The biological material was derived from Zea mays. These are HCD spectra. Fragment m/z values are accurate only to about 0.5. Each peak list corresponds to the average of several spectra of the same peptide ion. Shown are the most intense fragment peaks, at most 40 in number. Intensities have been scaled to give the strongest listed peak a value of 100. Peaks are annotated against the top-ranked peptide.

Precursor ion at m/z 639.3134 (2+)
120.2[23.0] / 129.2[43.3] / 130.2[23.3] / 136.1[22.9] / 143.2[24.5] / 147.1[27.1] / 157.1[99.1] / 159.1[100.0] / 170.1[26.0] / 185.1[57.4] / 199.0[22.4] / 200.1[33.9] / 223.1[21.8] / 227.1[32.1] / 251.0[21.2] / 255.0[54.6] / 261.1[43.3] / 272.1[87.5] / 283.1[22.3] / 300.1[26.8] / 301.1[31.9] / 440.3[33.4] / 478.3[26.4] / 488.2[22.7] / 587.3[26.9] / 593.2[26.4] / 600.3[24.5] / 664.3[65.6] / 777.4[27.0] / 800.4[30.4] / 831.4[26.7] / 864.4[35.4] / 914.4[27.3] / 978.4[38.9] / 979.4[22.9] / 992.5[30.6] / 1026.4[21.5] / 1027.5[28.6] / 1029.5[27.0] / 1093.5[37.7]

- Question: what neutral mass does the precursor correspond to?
  Taking the proton mass 1.00728 off the m/z and then multiplying by 2 gives 1276.612 Da.

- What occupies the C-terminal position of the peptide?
  K, that is, lysine.

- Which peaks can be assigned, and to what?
  147.1 [y1 +K], 261.1 [y2 +N], 488.2 [y4 +NI], 587.3 [y5 +V], 831.4 [y7 +DE], 978.4 [y8 +M[Oxidation]], 300.1 [b2 +WL], 283.1 [b2-NH3], 272.1 [a2], 979.4 [y8 isotope]

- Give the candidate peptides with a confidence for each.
  WLM[Oxidation]DEVNINK [0.99]

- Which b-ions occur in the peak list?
  b2.